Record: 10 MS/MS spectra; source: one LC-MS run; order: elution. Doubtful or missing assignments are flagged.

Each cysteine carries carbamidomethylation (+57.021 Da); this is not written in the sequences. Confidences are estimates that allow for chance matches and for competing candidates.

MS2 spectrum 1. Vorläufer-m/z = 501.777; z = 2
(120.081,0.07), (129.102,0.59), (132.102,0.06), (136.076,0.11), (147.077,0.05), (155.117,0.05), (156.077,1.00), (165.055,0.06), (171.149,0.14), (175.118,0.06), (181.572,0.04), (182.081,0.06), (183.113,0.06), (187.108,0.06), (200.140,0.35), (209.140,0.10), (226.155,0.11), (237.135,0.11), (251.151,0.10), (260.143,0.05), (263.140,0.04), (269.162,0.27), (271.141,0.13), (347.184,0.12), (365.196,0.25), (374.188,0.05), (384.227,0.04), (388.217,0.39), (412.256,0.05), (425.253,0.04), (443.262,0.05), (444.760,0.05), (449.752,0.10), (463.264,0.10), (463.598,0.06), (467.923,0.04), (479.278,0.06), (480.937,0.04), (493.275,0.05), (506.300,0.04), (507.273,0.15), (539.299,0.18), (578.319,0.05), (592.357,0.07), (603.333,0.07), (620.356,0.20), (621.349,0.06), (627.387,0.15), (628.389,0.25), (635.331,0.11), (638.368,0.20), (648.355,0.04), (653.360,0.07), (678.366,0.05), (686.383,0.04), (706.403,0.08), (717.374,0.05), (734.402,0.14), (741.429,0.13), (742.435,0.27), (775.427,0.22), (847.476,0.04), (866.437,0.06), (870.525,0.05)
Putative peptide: NIHVNGVLH - almost certain, 99%
Modified residues: none | Formula: C44H71N15O12 | Protein: Sorting nexin-17 (SNX17, Q15036) | Residues: 24-32
Interpreted peaks: 156.08 y1; 269.16 y2; 425.25 y4; 539.30 y5; 638.37 y6; 775.43 y7; 388.22 y7++; 444.76 y8++; 365.20 b3; 635.33 b6; 734.40 b7; 847.48 b8; 251.15 y2-H2O; 621.35 y6-NH3; 347.18 b3-H2O; 717.37 b7-NH3; 200.14 a2; 706.40 a7; 493.28 precursor-NH3++; 209.14 internal HV-CO; 237.14 internal HV; 271.14 internal VNG; 384.23 internal NGVL

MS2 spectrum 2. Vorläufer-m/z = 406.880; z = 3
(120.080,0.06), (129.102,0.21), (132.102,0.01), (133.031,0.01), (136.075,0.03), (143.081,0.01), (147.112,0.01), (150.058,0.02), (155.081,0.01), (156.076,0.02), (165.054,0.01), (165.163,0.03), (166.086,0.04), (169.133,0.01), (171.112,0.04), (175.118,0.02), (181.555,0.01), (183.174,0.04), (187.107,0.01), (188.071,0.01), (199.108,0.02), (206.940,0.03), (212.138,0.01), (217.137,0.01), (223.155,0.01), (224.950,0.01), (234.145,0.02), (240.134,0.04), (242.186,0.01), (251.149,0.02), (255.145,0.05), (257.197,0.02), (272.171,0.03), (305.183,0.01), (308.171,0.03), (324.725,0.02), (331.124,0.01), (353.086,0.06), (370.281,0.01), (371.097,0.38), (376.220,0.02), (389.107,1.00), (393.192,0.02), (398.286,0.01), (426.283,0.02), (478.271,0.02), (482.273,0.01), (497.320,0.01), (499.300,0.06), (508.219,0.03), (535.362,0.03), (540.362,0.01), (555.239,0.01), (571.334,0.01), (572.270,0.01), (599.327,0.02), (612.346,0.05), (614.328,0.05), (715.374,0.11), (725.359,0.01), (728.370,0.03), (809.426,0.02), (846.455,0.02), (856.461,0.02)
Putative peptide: RIGVADVDMSR - more likely than not, 80% / other - less likely, 20%
Interpreted peaks: 175.12 y1; 393.19 y3; 508.22 y4; 426.28 b4; 497.32 b5; 612.35 b6; 398.29 a4

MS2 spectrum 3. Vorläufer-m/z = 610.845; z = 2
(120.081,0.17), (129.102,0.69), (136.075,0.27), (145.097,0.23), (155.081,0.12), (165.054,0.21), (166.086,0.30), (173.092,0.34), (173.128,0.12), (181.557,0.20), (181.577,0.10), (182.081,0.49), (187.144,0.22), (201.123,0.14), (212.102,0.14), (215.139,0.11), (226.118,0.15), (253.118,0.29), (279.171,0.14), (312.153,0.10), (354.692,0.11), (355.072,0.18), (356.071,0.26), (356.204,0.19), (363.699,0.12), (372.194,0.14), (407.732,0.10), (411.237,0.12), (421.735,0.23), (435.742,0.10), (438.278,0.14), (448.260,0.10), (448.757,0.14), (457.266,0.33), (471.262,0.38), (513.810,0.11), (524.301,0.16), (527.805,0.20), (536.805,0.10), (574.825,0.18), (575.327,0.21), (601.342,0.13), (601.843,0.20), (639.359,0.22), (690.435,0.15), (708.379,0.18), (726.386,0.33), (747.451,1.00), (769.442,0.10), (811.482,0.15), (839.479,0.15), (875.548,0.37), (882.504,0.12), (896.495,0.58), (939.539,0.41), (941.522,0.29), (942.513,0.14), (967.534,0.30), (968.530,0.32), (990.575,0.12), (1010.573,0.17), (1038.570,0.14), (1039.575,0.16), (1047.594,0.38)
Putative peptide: ATGDKGGRVVIF as its M+1 isotope - almost certain, 99%
Modified residues: none | Formula: C54H90N16O16
Interpreted peaks: 166.09 y1; 279.17 y2; 690.44 y6; 747.45 y7; 875.55 y8; 438.28 y8++; 990.58 y9; 1047.59 y10; 524.30 y10++; 574.83 y11++; 173.09 b2; 372.19 b8++; 941.52 b10; 471.26 b10++; 527.81 b11++; 155.08 b2-H2O; 212.10 b3-H2O; 145.10 a2; 601.34 precursor-H2O++; 120.08 imm(F); 575.33 y11++ isotope; 601.84 precursor-H2O++ isotope

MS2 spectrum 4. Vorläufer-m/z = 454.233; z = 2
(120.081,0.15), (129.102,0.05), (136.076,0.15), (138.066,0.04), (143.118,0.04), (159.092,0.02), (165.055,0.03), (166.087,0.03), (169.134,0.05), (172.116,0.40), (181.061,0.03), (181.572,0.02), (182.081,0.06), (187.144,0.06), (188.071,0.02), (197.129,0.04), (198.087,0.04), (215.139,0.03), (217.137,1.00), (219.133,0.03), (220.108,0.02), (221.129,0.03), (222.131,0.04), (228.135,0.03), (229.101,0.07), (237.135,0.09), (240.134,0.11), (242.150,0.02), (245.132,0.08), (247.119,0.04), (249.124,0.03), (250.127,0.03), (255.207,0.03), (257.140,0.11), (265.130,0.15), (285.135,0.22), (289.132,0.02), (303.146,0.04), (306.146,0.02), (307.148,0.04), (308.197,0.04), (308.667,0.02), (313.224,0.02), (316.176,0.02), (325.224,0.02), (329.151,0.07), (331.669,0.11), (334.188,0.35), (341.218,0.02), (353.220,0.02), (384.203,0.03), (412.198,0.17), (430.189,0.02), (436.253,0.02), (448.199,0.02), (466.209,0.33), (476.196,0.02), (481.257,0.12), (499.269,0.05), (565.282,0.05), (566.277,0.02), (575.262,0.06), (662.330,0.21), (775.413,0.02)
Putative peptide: MLPVHFY as its M+1 isotope - almost certain, 99%
Modified residues: none | Formula: C45H63N9O9S
Interpreted peaks: 182.08 y1; 329.15 y2; 466.21 y3; 565.28 y4; 662.33 y5; 331.67 y5++; 775.41 y6; 245.13 b2; 448.20 y3-H2O; 217.14 a2; 169.13 internal PV-CO; 197.13 internal PV; 237.14 internal VH; 257.14 internal HF-CO; 285.14 internal HF; 334.19 internal PVH; 384.20 internal VHF; 481.26 internal PVHF; 120.08 imm(F); 136.08 imm(Y)

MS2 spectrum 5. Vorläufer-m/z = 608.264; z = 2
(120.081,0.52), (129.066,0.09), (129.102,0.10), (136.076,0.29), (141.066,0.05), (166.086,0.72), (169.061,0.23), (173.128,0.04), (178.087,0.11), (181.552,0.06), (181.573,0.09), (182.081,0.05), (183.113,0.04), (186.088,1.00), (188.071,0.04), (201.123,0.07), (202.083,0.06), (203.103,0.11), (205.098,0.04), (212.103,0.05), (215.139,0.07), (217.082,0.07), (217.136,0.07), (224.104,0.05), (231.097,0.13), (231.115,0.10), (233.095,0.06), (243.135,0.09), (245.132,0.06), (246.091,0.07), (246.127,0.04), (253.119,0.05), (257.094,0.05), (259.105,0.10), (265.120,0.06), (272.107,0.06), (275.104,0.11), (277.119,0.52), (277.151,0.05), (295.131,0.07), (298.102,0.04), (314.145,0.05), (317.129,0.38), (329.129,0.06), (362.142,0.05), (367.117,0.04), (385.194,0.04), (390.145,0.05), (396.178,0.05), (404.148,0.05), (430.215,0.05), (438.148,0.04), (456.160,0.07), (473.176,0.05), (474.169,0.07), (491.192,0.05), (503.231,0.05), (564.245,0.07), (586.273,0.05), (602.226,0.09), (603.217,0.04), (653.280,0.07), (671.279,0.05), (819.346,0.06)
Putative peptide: GQMLGSNMTEF as its M+1 isotope - almost certain, 99%
Modified residues: none | Formula: C50H79N13O18S2 | Protein: Cytoplasmic dynein 1 heavy chain 1 (DYNC1H1, Q14204) | Residues: 1132-1142
Interpreted peaks: 166.09 y1; 295.13 y2; 396.18 y3; 186.09 b2; 317.13 b3; 430.22 b4; 819.35 b8; 277.12 y2-H2O; 169.06 b2-NH3; 671.28 b7-NH3; 202.08 internal SN; 203.10 internal TE-CO; 217.14 internal ML-CO; 231.10 internal TE; 233.10 internal MT; 245.13 internal ML; 246.09 internal NM; 259.11 internal GSN; 390.15 internal GSNM; 120.08 imm(F)

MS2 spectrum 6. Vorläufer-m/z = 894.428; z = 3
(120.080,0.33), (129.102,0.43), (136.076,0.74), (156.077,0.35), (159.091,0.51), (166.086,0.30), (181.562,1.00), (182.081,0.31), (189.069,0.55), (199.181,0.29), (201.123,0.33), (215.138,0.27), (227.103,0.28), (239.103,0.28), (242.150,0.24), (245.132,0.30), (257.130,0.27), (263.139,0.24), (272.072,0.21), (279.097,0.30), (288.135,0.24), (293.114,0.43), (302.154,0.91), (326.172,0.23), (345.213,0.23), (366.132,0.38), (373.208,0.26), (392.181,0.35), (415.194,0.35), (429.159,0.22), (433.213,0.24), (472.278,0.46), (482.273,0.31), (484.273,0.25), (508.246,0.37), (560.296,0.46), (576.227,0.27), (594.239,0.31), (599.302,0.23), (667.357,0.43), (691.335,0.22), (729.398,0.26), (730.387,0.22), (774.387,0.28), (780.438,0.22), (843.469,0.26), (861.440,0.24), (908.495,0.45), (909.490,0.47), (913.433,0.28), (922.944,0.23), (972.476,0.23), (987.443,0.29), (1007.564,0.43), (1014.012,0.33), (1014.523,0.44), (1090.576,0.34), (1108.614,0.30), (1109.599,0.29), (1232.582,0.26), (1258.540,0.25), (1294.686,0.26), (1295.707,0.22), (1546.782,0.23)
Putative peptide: RLPDGQLQVTWEDSTTGKEDTGTF - highly likely, 90%
Modified residues: none | Formula: C115H177N31O43 | Protein: Thioredoxin reductase 2, mitochondrial (TXNRD2, Q9NNW7) | Residues: 286-309
Interpreted peaks: 166.09 y1; 1258.54 y12; 482.27 b4; 667.36 b6; 780.44 b7; 908.50 b8; 1007.56 b9; 1108.61 b10; 1294.69 b11; 120.08 imm(F); 159.09 imm(W); 909.49 b8 isotope

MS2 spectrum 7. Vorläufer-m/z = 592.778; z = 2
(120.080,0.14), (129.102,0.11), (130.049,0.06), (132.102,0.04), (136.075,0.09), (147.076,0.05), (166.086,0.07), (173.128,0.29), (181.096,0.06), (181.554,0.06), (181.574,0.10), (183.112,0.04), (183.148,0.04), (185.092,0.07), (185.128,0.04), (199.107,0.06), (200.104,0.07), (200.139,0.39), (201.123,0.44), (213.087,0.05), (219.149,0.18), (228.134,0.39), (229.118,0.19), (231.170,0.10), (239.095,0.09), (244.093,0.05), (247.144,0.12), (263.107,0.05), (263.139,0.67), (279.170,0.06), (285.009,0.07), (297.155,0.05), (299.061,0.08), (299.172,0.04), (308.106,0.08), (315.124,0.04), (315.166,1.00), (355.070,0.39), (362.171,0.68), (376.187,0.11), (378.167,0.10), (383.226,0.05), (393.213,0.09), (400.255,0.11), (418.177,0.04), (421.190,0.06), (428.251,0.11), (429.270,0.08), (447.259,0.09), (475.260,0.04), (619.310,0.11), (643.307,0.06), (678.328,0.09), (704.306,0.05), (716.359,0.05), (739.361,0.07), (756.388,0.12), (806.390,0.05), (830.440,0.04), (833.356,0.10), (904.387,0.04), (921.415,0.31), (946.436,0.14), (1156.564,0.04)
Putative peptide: KECFLQDPF as its M+1 isotope - almost certain, 99%
Modified residues: only the fixed ones | Formula: C54H78N12O16S | Protein: Mitochondrial intermediate peptidase (MIPEP, Q99797) | Residues: 647-655
Interpreted peaks: 166.09 y1; 263.14 y2; 378.17 y3; 619.31 y5; 418.18 b3; 678.33 b5; 806.39 b6; 921.42 b7; 904.39 b7-NH3; 120.08 imm(F)

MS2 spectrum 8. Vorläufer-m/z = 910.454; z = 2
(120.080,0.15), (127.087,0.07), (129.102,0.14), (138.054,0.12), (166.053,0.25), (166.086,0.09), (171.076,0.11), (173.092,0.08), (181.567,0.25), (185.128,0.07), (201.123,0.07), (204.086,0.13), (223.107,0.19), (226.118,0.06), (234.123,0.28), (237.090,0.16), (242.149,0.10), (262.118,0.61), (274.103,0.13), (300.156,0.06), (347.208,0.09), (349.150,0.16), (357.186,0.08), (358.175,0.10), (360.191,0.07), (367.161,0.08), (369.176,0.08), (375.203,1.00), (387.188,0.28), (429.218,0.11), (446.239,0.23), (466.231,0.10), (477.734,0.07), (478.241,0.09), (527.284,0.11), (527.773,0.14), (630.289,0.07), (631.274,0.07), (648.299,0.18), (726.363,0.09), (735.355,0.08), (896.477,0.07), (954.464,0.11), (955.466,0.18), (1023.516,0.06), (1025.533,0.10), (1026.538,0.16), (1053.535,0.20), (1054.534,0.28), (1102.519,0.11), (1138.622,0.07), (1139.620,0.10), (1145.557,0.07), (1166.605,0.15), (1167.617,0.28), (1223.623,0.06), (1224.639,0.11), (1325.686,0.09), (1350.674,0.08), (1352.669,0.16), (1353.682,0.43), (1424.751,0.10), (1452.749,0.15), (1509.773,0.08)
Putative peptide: DGVRVPSENVLGEVGSGF as its M+2 isotope - almost certain, 99%
Modified residues: none | Formula: C78H124N22O28 | Protein: Very long-chain specific acyl-CoA dehydrogenase, mitochondrial (ACADVL, P49748) | Residues: 313-330
Interpreted peaks: 166.09 y1; 223.11 y2; 367.16 y4; 466.23 y5; 527.28 b5; 954.46 b9; 477.73 b9++; 1053.54 b10; 1166.61 b11; 1223.62 b12; 1352.67 b13; 349.15 y4-H2O; 1025.53 a10; 1138.62 a11; 120.08 imm(F); 955.47 b9 isotope; 1026.54 a10 isotope; 1054.53 b10 isotope; 1139.62 a11 isotope; 1167.62 b11 isotope; 1353.68 b13 isotope

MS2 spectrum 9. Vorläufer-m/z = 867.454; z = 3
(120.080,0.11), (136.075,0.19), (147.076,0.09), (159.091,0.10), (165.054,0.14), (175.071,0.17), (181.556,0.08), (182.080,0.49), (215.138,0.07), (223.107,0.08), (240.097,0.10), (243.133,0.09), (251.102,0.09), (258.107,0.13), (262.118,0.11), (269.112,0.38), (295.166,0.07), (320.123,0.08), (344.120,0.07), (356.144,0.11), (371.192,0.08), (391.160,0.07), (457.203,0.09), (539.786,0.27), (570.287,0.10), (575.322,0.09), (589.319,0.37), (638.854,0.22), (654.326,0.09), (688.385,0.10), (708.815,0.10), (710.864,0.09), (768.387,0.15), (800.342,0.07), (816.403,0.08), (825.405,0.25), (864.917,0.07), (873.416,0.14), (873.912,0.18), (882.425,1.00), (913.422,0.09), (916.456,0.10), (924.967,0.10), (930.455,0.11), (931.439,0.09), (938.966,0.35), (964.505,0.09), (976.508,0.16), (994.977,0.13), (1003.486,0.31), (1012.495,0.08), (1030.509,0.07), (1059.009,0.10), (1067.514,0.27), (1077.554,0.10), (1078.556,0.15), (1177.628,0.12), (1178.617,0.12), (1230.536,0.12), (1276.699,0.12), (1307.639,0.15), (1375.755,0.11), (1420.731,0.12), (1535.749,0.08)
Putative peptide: GPSRPLPSTANVVVIGGGSLGCQTLY - highly likely, 90%
Modified residues: only the fixed ones | Formula: C113H186N32O36S | Protein: Sarcosine dehydrogenase, mitochondrial (SARDH, Q9UL12) | Residues: 58-83
Interpreted peaks: 182.08 y1; 295.17 y2; 964.51 b10; 1078.56 b11; 539.79 b11++; 1177.63 b12; 589.32 b12++; 1276.70 b13; 638.85 b13++; 1375.76 b14; 688.39 b14++; 1307.64 y13-NH3; 570.29 internal PSTANV; 136.08 imm(Y)

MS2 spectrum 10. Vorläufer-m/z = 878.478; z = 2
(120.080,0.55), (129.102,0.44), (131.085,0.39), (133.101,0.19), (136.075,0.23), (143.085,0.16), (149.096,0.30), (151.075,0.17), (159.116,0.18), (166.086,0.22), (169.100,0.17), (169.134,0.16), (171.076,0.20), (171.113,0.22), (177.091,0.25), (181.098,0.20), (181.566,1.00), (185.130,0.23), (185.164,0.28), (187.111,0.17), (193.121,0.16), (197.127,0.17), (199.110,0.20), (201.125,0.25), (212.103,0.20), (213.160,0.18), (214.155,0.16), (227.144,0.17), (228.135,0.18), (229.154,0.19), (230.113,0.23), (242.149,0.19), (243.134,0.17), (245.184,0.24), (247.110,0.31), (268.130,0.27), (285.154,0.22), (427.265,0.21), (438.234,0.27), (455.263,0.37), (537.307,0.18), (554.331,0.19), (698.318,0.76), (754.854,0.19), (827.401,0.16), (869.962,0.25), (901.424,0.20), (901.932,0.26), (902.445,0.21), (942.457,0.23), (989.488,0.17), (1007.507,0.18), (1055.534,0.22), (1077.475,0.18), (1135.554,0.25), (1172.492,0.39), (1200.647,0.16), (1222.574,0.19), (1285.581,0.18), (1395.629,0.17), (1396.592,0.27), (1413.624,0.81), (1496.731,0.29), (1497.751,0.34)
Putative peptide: AVGNIVTGDDIQTQVIL - highly likely, 90%
Modified residues: none | Formula: C76H130N20O27
Interpreted peaks: 245.18 y2; 171.11 b2; 228.14 b3; 455.26 b5; 554.33 b6; 942.46 b10; 1055.53 b11; 438.23 b5-NH3; 537.31 b6-NH3; 427.27 a5; 869.96 precursor-NH3++

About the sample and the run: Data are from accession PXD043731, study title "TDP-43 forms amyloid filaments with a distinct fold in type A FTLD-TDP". The sample material stems from Homo sapiens. Protein digestion was performed with chymotrypsin. The instrument was Orbitrap Eclipse, and the fragmentation method was HCD.